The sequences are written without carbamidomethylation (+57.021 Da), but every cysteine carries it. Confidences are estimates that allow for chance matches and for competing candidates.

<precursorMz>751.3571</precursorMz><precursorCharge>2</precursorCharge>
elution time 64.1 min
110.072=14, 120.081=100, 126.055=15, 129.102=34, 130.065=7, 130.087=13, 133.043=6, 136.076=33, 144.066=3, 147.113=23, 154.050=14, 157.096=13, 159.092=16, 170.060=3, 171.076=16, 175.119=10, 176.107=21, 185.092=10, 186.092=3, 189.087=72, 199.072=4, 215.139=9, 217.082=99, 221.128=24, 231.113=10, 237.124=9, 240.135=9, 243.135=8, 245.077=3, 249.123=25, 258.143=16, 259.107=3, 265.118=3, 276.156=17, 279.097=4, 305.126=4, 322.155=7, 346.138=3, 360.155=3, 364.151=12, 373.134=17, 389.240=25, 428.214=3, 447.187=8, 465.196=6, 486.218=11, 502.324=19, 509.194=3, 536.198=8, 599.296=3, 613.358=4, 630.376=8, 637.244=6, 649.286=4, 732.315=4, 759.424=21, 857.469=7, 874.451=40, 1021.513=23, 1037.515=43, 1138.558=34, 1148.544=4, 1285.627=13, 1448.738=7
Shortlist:
#1 SEFTYDEQLLEK: 0.99
Modified residues: none
Precursor mass error: +0.8 ppm
Share of listed intensity explained: 77%
Bonds covered: 10 of 11
Observed mass: 1500.700 Da
Residues whose order the peaks leave open: S1-E2
Matched peaks:
110.072=14 [unassigned], 120.081=100 [imm F], 126.055=15 [unassigned], 129.102=34 [y1-H2O], 130.065=7 [unassigned], 130.087=13 [y1-NH3], 133.043=6 [unassigned], 136.076=33 [imm Y], 144.066=3 [unassigned], 147.113=23 [y1], 154.050=14 [unassigned], 157.096=13 [unassigned], 159.092=16 [unassigned], 170.060=3 [unassigned], 171.076=16 [unassigned], 175.119=10 [unassigned], 176.107=21 [unassigned], 185.092=10 [unassigned], 186.092=3 [unassigned], 189.087=72 [a2], 199.072=4 [b2-H2O], 215.139=9 [internal-LE-CO], 217.082=99 [b2], 221.128=24 [internal-FT-CO], 231.113=10 [internal-FT-H2O], 237.124=9 [internal-TY-CO], 240.135=9 [unassigned], 243.135=8 [internal-LE], 245.077=3 [internal-DE], 249.123=25 [internal-FT], 258.143=16 [y2-H2O], 259.107=3 [unassigned], 265.118=3 [internal-TY], 276.156=17 [y2], 279.097=4 [internal-YD], 305.126=4 [unassigned], 322.155=7 [unassigned], 346.138=3 [b3-H2O], 360.155=3 [unassigned], 364.151=12 [b3], 373.134=17 [internal-DEQ], 389.240=25 [y3], 428.214=3 [unassigned], 447.187=8 [b4-H2O], 465.196=6 [b4], 486.218=11 [internal-DEQL], 502.324=19 [y4], 509.194=3 [unassigned], 536.198=8 [internal-YDEQ], 599.296=3 [unassigned], 613.358=4 [y5-NH3], 630.376=8 [y5], 637.244=6 [unassigned], 649.286=4 [unassigned], 732.315=4 [unassigned], 759.424=21 [y6], 857.469=7 [unassigned], 874.451=40 [y7], 1021.513=23 [unassigned], 1037.515=43 [y8], 1138.558=34 [y9], 1148.544=4 [unassigned], 1285.627=13 [y10], 1448.738=7 [unassigned]

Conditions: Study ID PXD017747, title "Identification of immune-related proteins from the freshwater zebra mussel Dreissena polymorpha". Origin (species): Dreissena polymorpha. Proteins were subjected to digestion with trypsin. Instrument: Q Exactive HF.